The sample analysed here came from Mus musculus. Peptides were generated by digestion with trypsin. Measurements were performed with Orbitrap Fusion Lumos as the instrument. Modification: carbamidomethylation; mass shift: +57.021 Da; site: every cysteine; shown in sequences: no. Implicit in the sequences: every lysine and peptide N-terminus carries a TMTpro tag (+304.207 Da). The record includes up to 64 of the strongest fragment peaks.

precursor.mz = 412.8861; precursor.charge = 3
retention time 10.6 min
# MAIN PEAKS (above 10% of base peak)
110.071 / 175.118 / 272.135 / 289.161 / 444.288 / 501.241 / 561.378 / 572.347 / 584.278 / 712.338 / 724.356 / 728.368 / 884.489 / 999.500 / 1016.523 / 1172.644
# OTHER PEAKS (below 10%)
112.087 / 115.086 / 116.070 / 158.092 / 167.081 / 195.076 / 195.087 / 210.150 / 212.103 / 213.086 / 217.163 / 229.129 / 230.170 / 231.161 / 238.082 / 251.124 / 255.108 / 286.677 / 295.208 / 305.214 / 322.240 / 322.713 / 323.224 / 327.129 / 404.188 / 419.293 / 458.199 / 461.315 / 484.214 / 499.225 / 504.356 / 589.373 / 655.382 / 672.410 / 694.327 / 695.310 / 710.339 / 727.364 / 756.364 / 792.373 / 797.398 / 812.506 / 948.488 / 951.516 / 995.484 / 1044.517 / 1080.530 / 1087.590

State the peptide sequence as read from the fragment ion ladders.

The neutral mass calculated from the precursor m/z 412.8861 and charge 3+ is 1235.636 Da.

The y series is read from the C-terminus and starts from water plus a proton (19.018):
y1 175.118: +156.100 = R
y2 289.161: +114.043 = N
y3 404.188: +115.027 = D
y4 501.241: +97.053 = P
MH+ minus the last y ion: 735.40 = a gap (residues unknown)

b series, N-terminal end first, starting from the mass of a proton (1.007):
b1 461.315: +460.308 = R with the terminal +304.21
b2 589.373: +128.058 = Q
b? 948.488: +359.115 = a gap (residues unknown)
The last b ion falls 270.15 short of MH+ minus water, which corresponds to maybe N + R; order not shown

Between the cleavages of b 589.373 and y 501.241, by the precursor mass: 147.04 = M(+15.99)

Match: RQM[+15.9949]PDNR, calculated mass 1235.637 Da.

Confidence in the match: 99%
Interpreted peaks:
- 112.087: immonium R-NH3
- 158.092: y1-NH3
- 175.118: y1
- 213.086: internal PD
- 231.161: b1++
- 251.124: y4++
- 272.135: y2-NH3
- 286.677: b2-NH3++
- 289.161: y2
- 305.214: whole tag
- 327.129: internal PDN
- 404.188: y3
- 461.315: b1
- 484.214: y4-NH3
- 501.241: y4
- 561.378: a2
- 572.347: b2-NH3
- 584.278: y5-CH4SO
- 589.373: b2
- 672.410: b3-CH4SO
- 712.338: y6-CH4SO
- 884.489: b5-CH4SO
- 948.488: b5
- 1044.517: b6-H2O